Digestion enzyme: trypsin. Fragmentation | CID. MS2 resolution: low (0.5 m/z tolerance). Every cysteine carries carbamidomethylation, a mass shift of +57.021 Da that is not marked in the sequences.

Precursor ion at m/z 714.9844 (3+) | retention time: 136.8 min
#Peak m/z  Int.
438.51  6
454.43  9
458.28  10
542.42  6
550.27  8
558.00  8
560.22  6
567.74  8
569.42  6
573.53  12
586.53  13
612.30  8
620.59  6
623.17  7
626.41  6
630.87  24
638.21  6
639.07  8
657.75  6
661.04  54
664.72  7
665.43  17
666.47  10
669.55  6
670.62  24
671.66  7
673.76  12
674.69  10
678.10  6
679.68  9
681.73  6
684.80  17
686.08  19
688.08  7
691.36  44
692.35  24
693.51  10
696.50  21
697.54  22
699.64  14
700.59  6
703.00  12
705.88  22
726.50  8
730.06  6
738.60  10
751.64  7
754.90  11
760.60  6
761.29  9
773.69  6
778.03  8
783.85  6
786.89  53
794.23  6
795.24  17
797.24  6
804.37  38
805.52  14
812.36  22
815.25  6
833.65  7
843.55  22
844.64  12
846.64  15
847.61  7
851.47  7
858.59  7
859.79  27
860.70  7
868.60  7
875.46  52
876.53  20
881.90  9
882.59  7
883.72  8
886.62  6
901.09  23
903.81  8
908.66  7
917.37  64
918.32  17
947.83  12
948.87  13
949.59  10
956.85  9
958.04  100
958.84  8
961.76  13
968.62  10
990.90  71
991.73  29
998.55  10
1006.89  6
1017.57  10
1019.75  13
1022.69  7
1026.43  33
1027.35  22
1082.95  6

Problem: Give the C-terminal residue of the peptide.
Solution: The residue is lysine (K).

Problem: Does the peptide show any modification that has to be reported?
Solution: Yes, it has oxidation on M7.

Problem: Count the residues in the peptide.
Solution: Residues: 18.

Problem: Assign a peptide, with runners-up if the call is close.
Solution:
1. DINDIAM(ox)DLKDAFDENCK: almost certain

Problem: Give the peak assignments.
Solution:
* 458.28 = b4
* 550.27 = y4
* 573.53 = b10++
* 630.87 = b11++
* 665.43 = y5
* 786.89 = y13++
* 812.36 = y6
* 843.55 = y14++
* 901.09 = y15++
* 958.04 = y16++
* 998.55 = y8
* 1017.57 = b9